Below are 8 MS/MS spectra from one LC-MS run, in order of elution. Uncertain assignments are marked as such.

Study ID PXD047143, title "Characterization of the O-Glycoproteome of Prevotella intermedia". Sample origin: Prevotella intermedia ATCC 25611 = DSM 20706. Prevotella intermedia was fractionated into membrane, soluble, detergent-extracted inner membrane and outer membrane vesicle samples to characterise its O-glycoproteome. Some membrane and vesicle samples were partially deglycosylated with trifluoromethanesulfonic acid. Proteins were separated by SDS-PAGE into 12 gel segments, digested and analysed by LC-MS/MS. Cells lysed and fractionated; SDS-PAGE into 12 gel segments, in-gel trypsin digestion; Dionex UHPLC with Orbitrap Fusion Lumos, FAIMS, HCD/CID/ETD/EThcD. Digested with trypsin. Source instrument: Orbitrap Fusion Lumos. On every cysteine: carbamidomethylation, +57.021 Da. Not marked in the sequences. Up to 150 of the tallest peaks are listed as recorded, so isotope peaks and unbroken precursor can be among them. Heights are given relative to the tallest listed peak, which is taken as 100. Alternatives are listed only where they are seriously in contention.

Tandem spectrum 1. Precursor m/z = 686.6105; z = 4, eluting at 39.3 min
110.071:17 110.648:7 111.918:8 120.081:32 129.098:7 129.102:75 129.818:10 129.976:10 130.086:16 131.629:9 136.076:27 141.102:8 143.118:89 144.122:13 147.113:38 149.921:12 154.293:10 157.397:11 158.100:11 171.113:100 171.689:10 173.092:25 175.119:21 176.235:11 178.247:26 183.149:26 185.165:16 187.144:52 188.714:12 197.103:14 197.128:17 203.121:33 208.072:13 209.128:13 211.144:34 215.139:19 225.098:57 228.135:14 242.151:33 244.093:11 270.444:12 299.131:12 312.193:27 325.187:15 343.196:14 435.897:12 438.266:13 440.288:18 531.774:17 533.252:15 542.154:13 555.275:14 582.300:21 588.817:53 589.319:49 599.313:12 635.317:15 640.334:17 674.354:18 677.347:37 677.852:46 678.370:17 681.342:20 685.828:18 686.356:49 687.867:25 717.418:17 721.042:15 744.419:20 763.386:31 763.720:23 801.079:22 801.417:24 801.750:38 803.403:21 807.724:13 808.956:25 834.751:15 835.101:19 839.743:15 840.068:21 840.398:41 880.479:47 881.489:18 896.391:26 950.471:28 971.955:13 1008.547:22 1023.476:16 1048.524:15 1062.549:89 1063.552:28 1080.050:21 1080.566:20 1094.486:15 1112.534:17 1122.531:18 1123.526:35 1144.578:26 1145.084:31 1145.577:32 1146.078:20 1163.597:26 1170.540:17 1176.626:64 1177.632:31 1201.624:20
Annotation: 147.113 (y1 +K) | 717.418 (y6) | 880.479 (y7 +Y) | 1008.547 (y8 +Q) | 1176.626 (y10 +PA) | 588.817 (y10^2+) | 744.419 (y13^2+ +PLT) | 1080.050 (y19^2+) | 1144.578 (y20^2+ +E) | 763.386 (y20^3+) | 801.079 (y21^3+ +L) | 834.751 (y22^3+ +T) | 171.113 (b2 +GL) | 242.151 (b3 +A) | 343.196 (b4 +T) | 677.347 (b13^2+) | 129.102 (y1-H2O) | 130.086 (y1-NH3) | 1062.549 (y9-NH3) | 531.774 (y9-NH3^2+) | 325.187 (b4-H2O) | 438.266 (b5-H2O) | 143.118 (a2) | 312.193 (int PLT) | 440.288 (int KPLT) | 136.076 (imm. Y) | 144.122 (a2 M+1) | 589.319 (y10^2+ M+1) | 677.852 (b13^2+ M+1) | 763.720 (y20^3+ M+1) | 801.417 (y21^3+ M+1) | 801.750 (y21^3+ M+2) | 881.489 (y7 M+1) | 1063.552 (y9-NH3 M+1) | 1145.084 (y20^2+ M+1) | 1145.577 (y20^2+ M+2) | 1146.078 (y20^2+ M+3) | 1177.632 (y10 M+1)
Candidate: GLATLED[Dehydrated]GM[Oxidation]EIKPLTPAQYEEALKK
Reliability: low, 60%
Other candidates: GLATLEDGM[Oxidation]E[Dehydrated]IKPLTPAQYEEALKK (very low, 15%); GLATLE[Dehydrated]DGM[Oxidation]EIKPLTPAQYEEALKK (very low, 5%); anything else (very low, 20%)
Localization is not certain.

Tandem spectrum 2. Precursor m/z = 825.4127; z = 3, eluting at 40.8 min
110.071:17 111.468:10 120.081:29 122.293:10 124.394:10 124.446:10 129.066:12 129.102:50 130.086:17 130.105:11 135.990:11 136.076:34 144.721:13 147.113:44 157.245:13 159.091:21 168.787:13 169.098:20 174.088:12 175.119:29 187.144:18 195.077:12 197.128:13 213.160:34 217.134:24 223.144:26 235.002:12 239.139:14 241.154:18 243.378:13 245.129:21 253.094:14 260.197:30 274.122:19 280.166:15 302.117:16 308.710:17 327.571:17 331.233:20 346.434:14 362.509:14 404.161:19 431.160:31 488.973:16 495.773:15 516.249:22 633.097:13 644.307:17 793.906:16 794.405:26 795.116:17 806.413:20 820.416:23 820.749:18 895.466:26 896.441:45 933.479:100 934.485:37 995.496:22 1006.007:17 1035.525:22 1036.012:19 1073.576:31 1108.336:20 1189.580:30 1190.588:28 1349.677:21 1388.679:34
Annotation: 147.113 (y1 +K) | 260.197 (y2 +L) | 331.233 (y3 +A) | 896.441 (y8) | 995.496 (y9 +V) | 1189.580 (y11 +GH) | 1388.679 (y13 +AQ) | 241.154 (b2 +[Delta:H(2)C(2)]-LT) | 516.249 (b4 +M[Oxidation]Q) | 644.307 (b5 +Q) | 129.102 (y1-H2O) | 130.086 (y1-NH3) | 223.144 (b2-H2O) | 213.160 (a2) | 404.161 (int M[Oxidation]QQ) | 110.071 (imm. H) | 136.076 (imm. Y) | 130.105 (y1-H2O M+1) | 1190.588 (y11 M+1)
Candidate: [Delta:H(2)C(2)]-LTM[Oxidation]QQVETIAQGHVYTGEDALK
Reliability: low, 40%
Other candidates: anything else (low, 60%)

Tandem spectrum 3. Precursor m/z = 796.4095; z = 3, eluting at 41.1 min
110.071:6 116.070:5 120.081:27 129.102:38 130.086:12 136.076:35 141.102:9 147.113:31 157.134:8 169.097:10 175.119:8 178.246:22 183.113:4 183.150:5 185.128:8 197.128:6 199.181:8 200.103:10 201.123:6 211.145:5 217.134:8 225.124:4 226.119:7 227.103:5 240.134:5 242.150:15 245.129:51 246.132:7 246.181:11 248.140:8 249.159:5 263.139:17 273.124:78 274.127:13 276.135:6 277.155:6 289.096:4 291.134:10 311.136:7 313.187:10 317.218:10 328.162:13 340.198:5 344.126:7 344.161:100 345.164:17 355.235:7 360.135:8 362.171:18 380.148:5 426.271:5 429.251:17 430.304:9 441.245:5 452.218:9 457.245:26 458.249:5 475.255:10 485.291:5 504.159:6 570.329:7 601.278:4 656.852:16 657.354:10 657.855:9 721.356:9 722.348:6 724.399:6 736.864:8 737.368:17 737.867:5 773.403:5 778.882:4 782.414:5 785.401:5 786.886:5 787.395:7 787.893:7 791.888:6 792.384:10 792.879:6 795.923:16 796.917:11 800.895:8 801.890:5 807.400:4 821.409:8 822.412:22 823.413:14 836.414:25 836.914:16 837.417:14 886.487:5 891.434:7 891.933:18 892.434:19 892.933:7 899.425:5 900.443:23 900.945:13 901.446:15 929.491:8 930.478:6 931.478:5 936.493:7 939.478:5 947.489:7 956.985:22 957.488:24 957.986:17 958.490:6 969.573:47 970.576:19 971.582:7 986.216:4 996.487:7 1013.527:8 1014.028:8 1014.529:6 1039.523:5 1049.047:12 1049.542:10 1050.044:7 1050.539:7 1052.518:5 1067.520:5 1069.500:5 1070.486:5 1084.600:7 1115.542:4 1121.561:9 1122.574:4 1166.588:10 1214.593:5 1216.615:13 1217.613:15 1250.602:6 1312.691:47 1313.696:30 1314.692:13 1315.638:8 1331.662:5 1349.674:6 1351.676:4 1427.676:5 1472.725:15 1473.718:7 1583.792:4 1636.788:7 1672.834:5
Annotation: 147.113 (y1 +K) | 246.181 (y2 +V) | 317.218 (y3 +A) | 430.304 (y4 +I) | 969.573 (y9) | 485.291 (y9^2+) | 1084.600 (y10 +D) | 1312.691 (y12 +PM) | 656.852 (y12^2+) | 1472.725 (y13 +C) | 736.864 (y13^2+) | 800.895 (y14^2+ +Q) | 836.414 (y15^2+ +A) | 900.443 (y16^2+ +Q) | 956.985 (y17^2+ +I) | 1013.527 (y18^2+ +I) | 1049.047 (y19^2+ +A) | 291.134 (b2 +[Acetyl]-TF) | 362.171 (b3 +A) | 475.255 (b4 +I) | 129.102 (y1-H2O) | 130.086 (y1-NH3) | 791.888 (y14-H2O^2+) | 792.384 (y14-NH3^2+) | 891.434 (y16-H2O^2+) | 891.933 (y16-NH3^2+) | 273.124 (b2-H2O) | 344.161 (b3-H2O) | 457.245 (b4-H2O) | 570.329 (b5-H2O) | 116.070 (a1) | 263.139 (a2) | 157.134 (int AI-CO) | 185.128 (int AI) | 200.103 (int QA) | 242.150 (int IQ) | 289.096 (int QC) | 313.187 (int IQA) | 328.162 (int QAQ) | 340.198 (int PNK) | 344.126 (int PMD) | 355.235 (int IIQ) | 360.135 (int AQC) | 426.271 (int AIIQ) | 441.245 (int IQAQ) | 504.159 (int CPMD) | 120.081 (imm. F) | 274.127 (b2-H2O M+1) | 345.164 (b3-H2O M+1) | 458.249 (b4-H2O M+1) | 657.354 (y12^2+ M+1) | 657.855 (y12^2+ M+2) | 792.879 (y14-NH3^2+ M+1) | 836.914 (y15^2+ M+1) | 837.417 (y15^2+ M+2) | 892.434 (y16-NH3^2+ M+1) | 892.933 (y16-NH3^2+ M+2) | 900.945 (y16^2+ M+1) | 901.446 (y16^2+ M+2) | 957.488 (y17^2+ M+1) | 957.986 (y17^2+ M+2) | 958.490 (y17^2+ M+3) | 970.576 (y9 M+1) | 971.582 (y9 M+2) | 1014.028 (y18^2+ M+1) | 1014.529 (y18^2+ M+2) | 1049.542 (y19^2+ M+1) | 1050.044 (y19^2+ M+2) | 1050.539 (y19^2+ M+3) | 1313.696 (y12 M+1) | 1314.692 (y12 M+2) | 1473.718 (y13 M+1)
Candidate: [Acetyl]-TFAIIQAQCPMDPNKAEIAVK
Reliability: low, 55%
Other candidates: anything else (low, 45%)

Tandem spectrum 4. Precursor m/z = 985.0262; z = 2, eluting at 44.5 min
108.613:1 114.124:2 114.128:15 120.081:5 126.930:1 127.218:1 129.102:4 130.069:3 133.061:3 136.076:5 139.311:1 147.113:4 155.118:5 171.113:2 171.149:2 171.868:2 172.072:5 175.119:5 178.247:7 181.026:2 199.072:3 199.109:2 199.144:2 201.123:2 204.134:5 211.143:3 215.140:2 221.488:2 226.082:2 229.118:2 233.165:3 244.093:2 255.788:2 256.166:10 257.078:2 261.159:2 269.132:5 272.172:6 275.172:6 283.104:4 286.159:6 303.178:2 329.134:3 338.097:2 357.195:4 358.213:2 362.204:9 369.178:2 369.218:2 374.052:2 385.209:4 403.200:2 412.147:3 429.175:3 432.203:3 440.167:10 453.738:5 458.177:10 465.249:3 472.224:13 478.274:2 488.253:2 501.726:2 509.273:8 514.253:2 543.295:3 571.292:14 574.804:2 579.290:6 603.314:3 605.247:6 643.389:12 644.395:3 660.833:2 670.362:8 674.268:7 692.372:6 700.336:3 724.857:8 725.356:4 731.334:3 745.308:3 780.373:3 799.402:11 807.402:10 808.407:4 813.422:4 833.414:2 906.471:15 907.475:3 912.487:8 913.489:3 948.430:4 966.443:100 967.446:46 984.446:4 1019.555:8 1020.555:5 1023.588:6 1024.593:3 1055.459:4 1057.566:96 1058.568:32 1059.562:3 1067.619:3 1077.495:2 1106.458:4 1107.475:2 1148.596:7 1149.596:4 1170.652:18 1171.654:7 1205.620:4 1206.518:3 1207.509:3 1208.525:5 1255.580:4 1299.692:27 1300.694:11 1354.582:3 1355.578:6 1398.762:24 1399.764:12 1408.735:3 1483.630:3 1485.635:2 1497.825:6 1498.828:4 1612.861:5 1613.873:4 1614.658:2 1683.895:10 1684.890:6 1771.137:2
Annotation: 175.119 (y1 +R) | 303.178 (y3 +GA) | 643.389 (y6 +VQL) | 1057.566 (y10) | 1170.652 (y11 +I) | 1299.692 (y12 +E) | 1398.762 (y13 +V) | 1497.825 (y14 +V) | 1612.861 (y15 +D) | 1683.895 (y16 +A) | 286.159 (b2 +[Delta:H(2)C(2)]-MK) | 357.195 (b3 +A) | 472.224 (b4 +D) | 571.292 (b5 +V) | 670.362 (b6 +V) | 799.402 (b7 +E) | 912.487 (b8 +I) | 269.132 (b2-NH3) | 130.069 (a1) | 543.295 (a5) | 385.209 (int ADVV) | 514.253 (int PTTDV) | 644.395 (y6 M+1) | 913.489 (b8 M+1) | 1058.568 (y10 M+1) | 1059.562 (y10 M+2) | 1171.654 (y11 M+1) | 1300.694 (y12 M+1) | 1399.764 (y13 M+1) | 1498.828 (y14 M+1) | 1613.873 (y15 M+1) | 1684.890 (y16 M+1)
Candidate: [Delta:H(2)C(2)]-MKADVVEIPTTDVQLGAR
Reliability: moderate, 80%
Other candidates: anything else (very low, 20%)

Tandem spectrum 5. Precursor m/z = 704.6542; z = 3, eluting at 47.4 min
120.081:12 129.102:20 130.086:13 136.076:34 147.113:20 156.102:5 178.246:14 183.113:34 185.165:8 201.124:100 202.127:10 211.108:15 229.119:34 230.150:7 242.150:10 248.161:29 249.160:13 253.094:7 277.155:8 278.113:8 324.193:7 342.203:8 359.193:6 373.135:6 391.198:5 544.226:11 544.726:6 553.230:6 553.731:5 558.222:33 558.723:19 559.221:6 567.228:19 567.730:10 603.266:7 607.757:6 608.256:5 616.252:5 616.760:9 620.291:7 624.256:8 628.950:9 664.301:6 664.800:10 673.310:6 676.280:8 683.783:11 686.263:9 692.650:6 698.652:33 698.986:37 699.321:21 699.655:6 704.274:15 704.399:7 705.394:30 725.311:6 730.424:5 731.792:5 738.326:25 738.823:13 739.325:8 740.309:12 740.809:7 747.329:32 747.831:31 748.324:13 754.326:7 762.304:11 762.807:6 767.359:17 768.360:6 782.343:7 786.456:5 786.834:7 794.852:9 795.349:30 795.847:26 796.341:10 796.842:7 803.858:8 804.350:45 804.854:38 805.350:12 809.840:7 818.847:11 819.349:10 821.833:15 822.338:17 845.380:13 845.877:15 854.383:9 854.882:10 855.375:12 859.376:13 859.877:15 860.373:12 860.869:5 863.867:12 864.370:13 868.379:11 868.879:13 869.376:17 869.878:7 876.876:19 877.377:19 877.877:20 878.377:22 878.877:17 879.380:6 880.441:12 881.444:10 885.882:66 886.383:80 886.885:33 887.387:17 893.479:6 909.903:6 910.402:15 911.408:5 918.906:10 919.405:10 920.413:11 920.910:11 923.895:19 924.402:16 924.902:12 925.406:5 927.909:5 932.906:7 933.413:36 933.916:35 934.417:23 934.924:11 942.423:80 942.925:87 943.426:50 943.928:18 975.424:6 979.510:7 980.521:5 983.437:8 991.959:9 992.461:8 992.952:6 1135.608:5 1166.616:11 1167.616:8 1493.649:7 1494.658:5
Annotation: 147.113 (y1 +K) | 248.161 (y2 +T) | 620.291 (y5 +NEE) | 767.359 (y6 +F) | 880.441 (y7 +L) | 979.510 (y8 +V) | 1493.649 (y12) | 747.329 (y12^2+) | 804.350 (y13^2+ +N) | 885.882 (y14^2+ +Y) | 942.423 (y15^2+ +L) | 991.959 (y16^2+ +V) | 229.119 (b2 +EV) | 342.203 (b3 +L) | 129.102 (y1-H2O) | 130.086 (y1-NH3) | 230.150 (y2-H2O) | 359.193 (y3-H2O) | 603.266 (y5-NH3) | 738.326 (y12-H2O^2+) | 795.349 (y13-H2O^2+) | 876.876 (y14-H2O^2+) | 933.413 (y15-H2O^2+) | 983.437 (y16-NH3^2+) | 211.108 (b2-H2O) | 324.193 (b3-H2O) | 201.124 (a2) | 698.652 (parent-H2O^3+) | 249.160 (int LY-CO) | 277.155 (int LY) | 278.113 (int YN) | 373.135 (int NEE) | 391.198 (int LYN) | 120.081 (imm. F) | 136.076 (imm. Y) | 202.127 (a2 M+1) | 698.986 (parent-H2O^3+ M+1) | 699.321 (parent-H2O^3+ M+2) | 699.655 (parent-H2O^3+ M+3) | 738.823 (y12-H2O^2+ M+1) | 739.325 (y12-H2O^2+ M+2) | 747.831 (y12^2+ M+1) | 768.360 (y6 M+1) | 795.847 (y13-H2O^2+ M+1) | 804.854 (y13^2+ M+1) | 805.350 (y13^2+ M+2) | 877.377 (y14-H2O^2+ M+1) | 877.877 (y14-H2O^2+ M+2) | 878.377 (y14-H2O^2+ M+3) | 881.444 (y7 M+1) | 886.383 (y14^2+ M+1) | 886.885 (y14^2+ M+2) | 887.387 (y14^2+ M+3) | 933.916 (y15-H2O^2+ M+1) | 934.417 (y15-H2O^2+ M+2) | 934.924 (y15-H2O^2+ M+3) | 942.925 (y15^2+ M+1) | 943.426 (y15^2+ M+2) | 943.928 (y15^2+ M+3) | 980.521 (y8 M+1) | 992.461 (y16^2+ M+1) | 1494.658 (y12 M+1)
Candidate: EVLYNPSYEVLFNEETK and a calcium ion in place of two protons (+37.947 Da), position not fixed by the fragments
Reliability: high, 90%
Other candidates: none close

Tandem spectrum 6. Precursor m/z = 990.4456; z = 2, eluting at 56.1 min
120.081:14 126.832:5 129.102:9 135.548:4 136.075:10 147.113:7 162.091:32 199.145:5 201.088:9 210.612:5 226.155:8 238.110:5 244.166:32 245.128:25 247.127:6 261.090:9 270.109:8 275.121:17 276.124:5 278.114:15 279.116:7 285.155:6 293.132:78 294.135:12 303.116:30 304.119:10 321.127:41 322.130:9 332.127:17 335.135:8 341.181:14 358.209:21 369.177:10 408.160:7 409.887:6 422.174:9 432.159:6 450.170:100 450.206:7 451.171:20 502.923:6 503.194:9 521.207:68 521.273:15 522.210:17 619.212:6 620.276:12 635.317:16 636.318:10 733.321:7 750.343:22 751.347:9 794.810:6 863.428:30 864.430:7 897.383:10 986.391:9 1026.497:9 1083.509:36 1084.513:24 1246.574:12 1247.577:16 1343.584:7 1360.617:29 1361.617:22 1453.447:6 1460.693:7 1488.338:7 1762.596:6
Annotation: 147.113 (y1 +K) | 244.166 (y2 +P) | 358.209 (y3 +N) | 521.273 (y4 +Y) | 635.317 (y5 +N) | 750.343 (y6 +D) | 863.428 (y7 +I) | 1026.497 (y8 +Y) | 1083.509 (y9 +G) | 1246.574 (y10 +Y) | 1360.617 (y11 +N) | 321.127 (b2 +[Acetyl]-FM) | 450.170 (b3 +E) | 521.207 (b4 +A) | 620.276 (b5 +V) | 897.383 (b7 +NY) | 129.102 (y1-H2O) | 226.155 (y2-H2O) | 341.181 (y3-NH3) | 733.321 (y6-NH3) | 1343.584 (y11-NH3) | 303.116 (b2-H2O) | 432.159 (b3-H2O) | 503.194 (b4-H2O) | 162.091 (a1) | 293.132 (a2) | 422.174 (a3) | 201.088 (int EA) | 261.090 (int ME) | 278.114 (int NY) | 285.155 (int AVN) | 332.127 (int MEA) | 335.135 (int NYG) | 120.081 (imm. F) | 136.075 (imm. Y) | 294.135 (a2 M+1) | 304.119 (b2-H2O M+1) | 322.130 (b2 M+1) | 451.171 (b3 M+1) | 522.210 (b4 M+1) | 636.318 (y5 M+1) | 751.347 (y6 M+1) | 864.430 (y7 M+1) | 1084.513 (y9 M+1) | 1247.577 (y10 M+1) | 1361.617 (y11 M+1)
Candidate: [Acetyl]-FMEAVNYGYIDNYNPK
Reliability: high, 85%
Other candidates: anything else (very low, 15%)

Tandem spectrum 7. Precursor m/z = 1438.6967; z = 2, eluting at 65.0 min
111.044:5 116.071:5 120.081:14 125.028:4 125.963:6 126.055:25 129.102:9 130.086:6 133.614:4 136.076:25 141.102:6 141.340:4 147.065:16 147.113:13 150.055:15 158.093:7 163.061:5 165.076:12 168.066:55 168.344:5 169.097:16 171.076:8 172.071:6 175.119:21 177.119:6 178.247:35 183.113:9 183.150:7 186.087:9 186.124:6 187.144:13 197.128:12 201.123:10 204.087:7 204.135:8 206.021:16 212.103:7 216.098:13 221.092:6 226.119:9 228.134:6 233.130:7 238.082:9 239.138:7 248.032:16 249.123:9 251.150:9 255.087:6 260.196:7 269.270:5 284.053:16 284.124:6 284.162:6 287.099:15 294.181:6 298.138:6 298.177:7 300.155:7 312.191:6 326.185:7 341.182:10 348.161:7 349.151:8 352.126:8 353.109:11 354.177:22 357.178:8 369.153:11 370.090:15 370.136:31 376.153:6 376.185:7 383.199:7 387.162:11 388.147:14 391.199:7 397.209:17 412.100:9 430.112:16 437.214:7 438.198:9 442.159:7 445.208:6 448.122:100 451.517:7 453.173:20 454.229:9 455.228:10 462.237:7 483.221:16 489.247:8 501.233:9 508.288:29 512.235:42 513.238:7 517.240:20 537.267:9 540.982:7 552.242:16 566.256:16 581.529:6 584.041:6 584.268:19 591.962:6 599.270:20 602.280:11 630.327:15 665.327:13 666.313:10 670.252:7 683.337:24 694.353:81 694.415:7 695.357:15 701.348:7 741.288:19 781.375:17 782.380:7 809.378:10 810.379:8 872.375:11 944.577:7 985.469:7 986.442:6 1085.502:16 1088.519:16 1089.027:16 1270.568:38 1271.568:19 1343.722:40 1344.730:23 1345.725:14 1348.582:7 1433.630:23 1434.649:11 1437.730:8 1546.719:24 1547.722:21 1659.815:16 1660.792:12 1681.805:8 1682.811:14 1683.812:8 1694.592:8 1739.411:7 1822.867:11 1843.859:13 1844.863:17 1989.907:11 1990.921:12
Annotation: 175.119 (y1 +R) | 508.288 (y4 +YGI) | 694.353 (y6 +GE) | 809.378 (y7 +D) | 1270.568 (y11) | 1433.630 (y12 +Y) | 1546.719 (y13 +L) | 1659.815 (y14 +I) | 1822.867 (y15 +Y) | 1088.519 (y19^2+) | 287.099 (b3 +N[Deamidated]GN) | 388.147 (b4 +T) | 501.233 (b5 +I) | 602.280 (b6 +T) | 701.348 (b7 +V) | 158.093 (y1-NH3) | 370.136 (b4-H2O) | 483.221 (b5-H2O) | 584.268 (b6-H2O) | 683.337 (b7-H2O) | 781.375 (b8-NH3) | 226.119 (int PAG) | 298.177 (int TVP) | 349.151 (int GQY) | 354.177 (int PAGQ) | 462.237 (int GQYI) | 517.240 (int PAGQY) | 630.327 (int PAGQYI) | 120.081 (imm. F) | 136.076 (imm. Y) | 695.357 (y6 M+1) | 782.380 (b8-NH3 M+1) | 810.379 (y7 M+1) | 1089.027 (y19^2+ M+1) | 1271.568 (y11 M+1) | 1547.722 (y13 M+1)
Candidate: N[Deamidated]GNTITVPAGQYILYGQFEDGEYGIR
Reliability: high, 90%
Other candidates: NGN[Deamidated]TITVPAGQYILYGQFEDGEYGIR (very low, 5%)
Localization is not certain.

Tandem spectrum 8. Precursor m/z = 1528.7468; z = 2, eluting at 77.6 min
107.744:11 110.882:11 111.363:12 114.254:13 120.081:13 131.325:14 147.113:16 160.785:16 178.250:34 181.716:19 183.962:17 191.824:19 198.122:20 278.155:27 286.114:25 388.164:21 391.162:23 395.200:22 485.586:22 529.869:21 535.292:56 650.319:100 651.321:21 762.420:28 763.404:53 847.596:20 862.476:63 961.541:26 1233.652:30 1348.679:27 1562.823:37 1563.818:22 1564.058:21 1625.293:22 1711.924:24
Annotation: 147.113 (y1 +K) | 278.155 (y2 +M) | 535.292 (y5 +GTV) | 650.319 (y6 +N[Deamidated]) | 763.404 (y7 +L) | 862.476 (y8 +V) | 961.541 (y9 +V) | 1233.652 (y12 +GNT) | 1348.679 (y13 +D) | 1562.823 (y15 +TI) | 286.114 (b3 +GNN) | 391.162 (int NFE) | 120.081 (imm. F) | 651.321 (y6 M+1) | 1563.818 (y15 M+1)
Candidate: GNNFEVLEDDITFTIDGNTVVLN[Deamidated]GTVMK
Reliability: high, 90%
Other candidates: none close